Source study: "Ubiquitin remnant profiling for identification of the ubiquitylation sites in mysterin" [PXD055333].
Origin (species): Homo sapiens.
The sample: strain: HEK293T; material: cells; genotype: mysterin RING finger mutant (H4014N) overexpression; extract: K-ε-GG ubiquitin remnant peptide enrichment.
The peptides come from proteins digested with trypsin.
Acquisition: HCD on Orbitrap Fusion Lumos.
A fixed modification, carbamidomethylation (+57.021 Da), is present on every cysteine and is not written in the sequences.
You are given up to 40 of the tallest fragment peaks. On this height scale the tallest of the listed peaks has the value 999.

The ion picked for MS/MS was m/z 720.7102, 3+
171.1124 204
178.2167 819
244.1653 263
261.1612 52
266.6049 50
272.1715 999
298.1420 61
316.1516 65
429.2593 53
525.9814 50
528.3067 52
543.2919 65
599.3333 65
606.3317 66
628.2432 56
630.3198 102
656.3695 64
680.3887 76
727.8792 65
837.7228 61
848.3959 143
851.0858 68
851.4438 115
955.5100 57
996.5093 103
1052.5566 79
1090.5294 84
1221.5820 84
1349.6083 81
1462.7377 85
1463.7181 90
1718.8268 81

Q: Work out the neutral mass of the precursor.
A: The calculation (m/z − 1.00728) × 3 returns 2159.109 Da.

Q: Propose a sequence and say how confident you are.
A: VALDSLVLQMK[GG]SMSVGDPR
Certainty: 99%

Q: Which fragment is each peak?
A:
mz,ion
272.1715,y2
171.1124,b2
848.3959,y8
630.3198,y6
1462.7377,y12
1221.5820,y10
1090.5294,y9
1349.6083,y11
680.3887,b7-H2O
316.1516,int(LDS)
599.3333,b6
543.2919,y5
298.1420,int(LDS-H2O)

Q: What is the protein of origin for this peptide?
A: Probable ATP-dependent RNA helicase DHX34 (DHX34, Q14147), residues 523 to 541.